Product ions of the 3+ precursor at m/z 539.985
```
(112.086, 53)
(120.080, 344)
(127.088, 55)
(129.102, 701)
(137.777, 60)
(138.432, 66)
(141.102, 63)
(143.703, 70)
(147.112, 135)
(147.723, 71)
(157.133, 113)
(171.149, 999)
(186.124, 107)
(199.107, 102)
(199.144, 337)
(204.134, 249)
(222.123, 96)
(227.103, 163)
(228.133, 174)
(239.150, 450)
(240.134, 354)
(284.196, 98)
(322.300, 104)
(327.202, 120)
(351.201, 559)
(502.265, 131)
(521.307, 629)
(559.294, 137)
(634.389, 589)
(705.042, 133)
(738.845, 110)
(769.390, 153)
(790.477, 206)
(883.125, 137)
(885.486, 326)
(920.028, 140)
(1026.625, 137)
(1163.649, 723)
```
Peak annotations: y1 +K = 147.112 | y2 +G = 204.134 | y3 +F = 351.201 | y5 +GI = 521.307 | y6 +L = 634.389 | y8 +GV = 790.477 | y11 +PEF = 1163.649 | b2 +VV = 199.144 | b3 +Q = 327.202 | b8 = 885.486 | y1-H2O = 129.102 | y2-H2O = 186.124 | a2 = 171.149 | PE-CO internal = 199.107 | PE internal = 227.103 | VQ internal = 228.133 | LGI internal = 284.196 | KPEF internal = 502.265 | Imm-F = 120.080
Possible sequences:
- VVQKPEFGVLGIFGK, confident
Elemental formula: C78H124N18O19
Explained intensity: 73%
Cleavages seen: 10 of 14
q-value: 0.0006
Source protein: RNA-binding protein KhpB (khpB, E6MIM2)
Taxon: Pseudoramibacter alactolyticus
Observed mass: 1616.933 Da
Order not fixed by the main ion series: P5-F7, G11-I12

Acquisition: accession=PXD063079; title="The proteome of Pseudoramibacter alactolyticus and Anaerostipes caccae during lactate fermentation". The study covers Anaerostipes caccae and Pseudoramibacter alactolyticus. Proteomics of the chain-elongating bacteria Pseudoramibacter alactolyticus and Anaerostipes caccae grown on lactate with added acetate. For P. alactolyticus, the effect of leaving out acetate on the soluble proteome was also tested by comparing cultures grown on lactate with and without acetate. Sample details: material: cells; time: mid-exponential phase. The protease used was trypsin. The peptide ions were fragmented by HCD; the mass spectrometer was Q Exactive.